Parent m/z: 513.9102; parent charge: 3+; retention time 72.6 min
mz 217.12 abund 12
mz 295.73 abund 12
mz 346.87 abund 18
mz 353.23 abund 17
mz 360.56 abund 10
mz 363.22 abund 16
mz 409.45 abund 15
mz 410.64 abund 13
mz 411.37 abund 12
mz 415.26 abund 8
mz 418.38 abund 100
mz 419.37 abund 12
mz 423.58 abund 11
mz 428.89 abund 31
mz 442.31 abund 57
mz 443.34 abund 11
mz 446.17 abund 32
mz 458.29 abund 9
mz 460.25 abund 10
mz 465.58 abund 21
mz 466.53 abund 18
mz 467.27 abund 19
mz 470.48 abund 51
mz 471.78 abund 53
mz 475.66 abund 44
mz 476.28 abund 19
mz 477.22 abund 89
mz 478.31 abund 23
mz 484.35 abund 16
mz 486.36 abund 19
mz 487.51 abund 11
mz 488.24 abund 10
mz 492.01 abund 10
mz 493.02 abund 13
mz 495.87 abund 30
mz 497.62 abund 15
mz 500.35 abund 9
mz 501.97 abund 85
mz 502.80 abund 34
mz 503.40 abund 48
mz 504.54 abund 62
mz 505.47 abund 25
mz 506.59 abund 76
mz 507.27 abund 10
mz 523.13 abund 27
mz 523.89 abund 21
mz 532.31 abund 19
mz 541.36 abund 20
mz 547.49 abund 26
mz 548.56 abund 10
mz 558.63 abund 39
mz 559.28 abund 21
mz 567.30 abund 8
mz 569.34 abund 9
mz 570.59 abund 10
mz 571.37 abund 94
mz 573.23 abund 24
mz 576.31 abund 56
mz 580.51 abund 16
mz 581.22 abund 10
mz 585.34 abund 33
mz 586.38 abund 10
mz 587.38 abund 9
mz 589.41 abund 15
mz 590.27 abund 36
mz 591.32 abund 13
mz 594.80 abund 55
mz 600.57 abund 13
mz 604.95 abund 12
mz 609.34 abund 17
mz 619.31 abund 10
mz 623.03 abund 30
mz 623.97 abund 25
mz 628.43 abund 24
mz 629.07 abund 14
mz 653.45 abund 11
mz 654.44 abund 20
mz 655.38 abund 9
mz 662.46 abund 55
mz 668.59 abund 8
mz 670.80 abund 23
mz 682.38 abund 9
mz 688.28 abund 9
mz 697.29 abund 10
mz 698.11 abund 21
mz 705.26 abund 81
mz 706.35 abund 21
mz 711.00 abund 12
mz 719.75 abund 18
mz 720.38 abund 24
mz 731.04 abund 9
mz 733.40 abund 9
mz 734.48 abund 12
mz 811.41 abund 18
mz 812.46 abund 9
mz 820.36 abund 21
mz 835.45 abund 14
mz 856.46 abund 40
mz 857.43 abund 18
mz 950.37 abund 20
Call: TDKLDFDDLNSEK
Certainty: confident, 99%
Close rivals: none in contention
Modifications: none
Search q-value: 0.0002
Organism: Magallana gigas
Measured neutral mass: 1538.709 Da
Stretches of unproven order: T1-D2, K3-L4, S11-E12
Annotation:
217.12	b2
353.23	y6^2
363.22	y3
418.38	b7^2
458.29	b4
475.66	b8^2
477.22	y4
478.31	y4 iso1
484.35	y8^2
532.31	b9^2
573.23	b5
589.41	b10^2 or y10-H2O^2
590.27	y5
591.32	y5 iso1
662.46	y11^2
697.29	b12^2
705.26	y6
706.35	y6 iso1
720.38	b6
820.36	y7
835.45	b7
950.37	b8

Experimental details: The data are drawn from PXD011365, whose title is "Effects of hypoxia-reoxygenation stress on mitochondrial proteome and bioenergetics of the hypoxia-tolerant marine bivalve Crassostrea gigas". Organism: Magallana gigas. Sample conditions: material: gill mitochondria; extract: phosphoprotein-enriched mitochondrial proteins. Proteins were cut into peptides with trypsin. Acquired with CID fragmentation. Low-resolution MS/MS; allow 0.5 m/z on fragment masses.